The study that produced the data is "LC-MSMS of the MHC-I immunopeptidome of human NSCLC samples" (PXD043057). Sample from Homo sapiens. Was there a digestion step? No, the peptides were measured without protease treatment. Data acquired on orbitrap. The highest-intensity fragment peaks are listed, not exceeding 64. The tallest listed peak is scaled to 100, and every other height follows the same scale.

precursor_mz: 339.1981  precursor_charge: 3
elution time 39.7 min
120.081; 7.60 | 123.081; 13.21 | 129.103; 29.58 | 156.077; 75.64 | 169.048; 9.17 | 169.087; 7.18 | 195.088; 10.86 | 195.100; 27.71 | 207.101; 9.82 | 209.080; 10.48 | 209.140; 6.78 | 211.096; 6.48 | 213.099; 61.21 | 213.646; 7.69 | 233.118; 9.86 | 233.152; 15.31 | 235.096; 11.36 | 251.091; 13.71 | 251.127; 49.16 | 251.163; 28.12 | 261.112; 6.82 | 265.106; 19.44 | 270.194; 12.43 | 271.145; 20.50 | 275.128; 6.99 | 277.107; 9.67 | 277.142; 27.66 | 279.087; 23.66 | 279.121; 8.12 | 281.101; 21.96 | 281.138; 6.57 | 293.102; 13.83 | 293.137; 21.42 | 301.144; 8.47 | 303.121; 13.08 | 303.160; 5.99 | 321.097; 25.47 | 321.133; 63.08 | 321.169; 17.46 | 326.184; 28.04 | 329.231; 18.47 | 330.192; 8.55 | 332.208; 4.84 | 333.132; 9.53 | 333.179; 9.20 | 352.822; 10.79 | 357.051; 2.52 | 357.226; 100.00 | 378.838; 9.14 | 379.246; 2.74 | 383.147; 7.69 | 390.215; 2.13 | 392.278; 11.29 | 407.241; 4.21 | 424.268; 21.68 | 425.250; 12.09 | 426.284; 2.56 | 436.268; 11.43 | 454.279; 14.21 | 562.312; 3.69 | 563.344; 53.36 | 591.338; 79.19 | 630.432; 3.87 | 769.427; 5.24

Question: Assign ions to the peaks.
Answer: 156.077 y1 | 213.099 y2 | 326.184 y3 | 425.250 y4 | 562.312 y5 | 270.194 b2 | 357.226 b3 | 454.279 b4 | 591.338 b5 | 195.088 y2-18 | 407.241 y4-18 | 436.268 b4-18 | 329.231 a3 | 426.284 a4 | 563.344 a5

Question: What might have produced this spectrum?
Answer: {"RLSPHVLGH": 0.99}

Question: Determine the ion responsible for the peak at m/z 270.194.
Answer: Ion b2 is the peak at m/z 270.194: the first 2 residues (RL), charge 1+.

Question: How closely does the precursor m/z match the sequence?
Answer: The m/z calculates to 339.1980, so the error is +0.2 ppm.